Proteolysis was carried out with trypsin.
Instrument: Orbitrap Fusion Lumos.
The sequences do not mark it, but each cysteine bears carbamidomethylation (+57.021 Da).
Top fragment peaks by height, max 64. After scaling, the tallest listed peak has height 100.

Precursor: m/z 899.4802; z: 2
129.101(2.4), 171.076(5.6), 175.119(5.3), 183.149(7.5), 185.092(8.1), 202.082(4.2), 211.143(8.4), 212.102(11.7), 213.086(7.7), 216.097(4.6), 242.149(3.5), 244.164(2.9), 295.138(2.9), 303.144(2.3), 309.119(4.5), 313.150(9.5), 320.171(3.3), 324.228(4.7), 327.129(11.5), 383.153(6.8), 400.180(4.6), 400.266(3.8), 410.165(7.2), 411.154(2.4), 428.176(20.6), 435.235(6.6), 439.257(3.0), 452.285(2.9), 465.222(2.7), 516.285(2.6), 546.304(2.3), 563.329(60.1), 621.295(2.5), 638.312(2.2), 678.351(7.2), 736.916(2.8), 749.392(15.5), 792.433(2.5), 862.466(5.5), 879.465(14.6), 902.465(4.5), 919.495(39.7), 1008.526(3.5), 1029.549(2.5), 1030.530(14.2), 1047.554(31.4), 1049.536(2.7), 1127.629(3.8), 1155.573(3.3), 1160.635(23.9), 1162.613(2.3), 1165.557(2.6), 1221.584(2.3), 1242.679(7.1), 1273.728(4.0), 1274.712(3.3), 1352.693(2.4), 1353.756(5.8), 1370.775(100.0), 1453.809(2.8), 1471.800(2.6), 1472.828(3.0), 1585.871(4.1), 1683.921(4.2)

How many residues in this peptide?
Length: 16 residues.

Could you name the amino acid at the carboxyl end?
Lysine, i.e. K.

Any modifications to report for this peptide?
Negative.

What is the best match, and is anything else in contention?
1. DPNTPLLQGIADYRPK [high, 99%]

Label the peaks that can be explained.
- y(1)-H2O, 129.101
- internal-PL-CO, 183.149
- a(2), 185.092
- internal-PL, 211.143
- internal-PN, 212.102
- b(2), 213.086
- internal-NT, 216.097
- internal-LQ, 242.149
- y(2), 244.164
- internal-PNT-H2O, 295.138
- b(3)-H2O, 309.119
- internal-PNT, 313.150
- internal-YR, 320.171
- internal-PLL, 324.228
- b(3), 327.129
- a(4), 400.180
- y(3), 400.266
- b(4)-H2O, 410.165
- b(4)-NH3, 411.154
- b(4), 428.176
- internal-PLLQ, 452.285
- y(4)-NH3, 546.304
- y(4), 563.329
- b(6), 638.312
- y(5), 678.351
- y(6), 749.392
- y(7), 862.466
- y(8)-NH3, 902.465
- y(8), 919.495
- y(9)-H2O, 1029.549
- y(9)-NH3, 1030.530
- y(9), 1047.554
- y(10), 1160.635
- y(11), 1273.728
- y(12)-NH3, 1353.756
- y(12), 1370.775
- y(13)-H2O, 1453.809
- y(14), 1585.871

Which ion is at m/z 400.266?
You are looking at y(3) at m/z 400.266, which corresponds to the last 3 residues (RPK), charge 1+.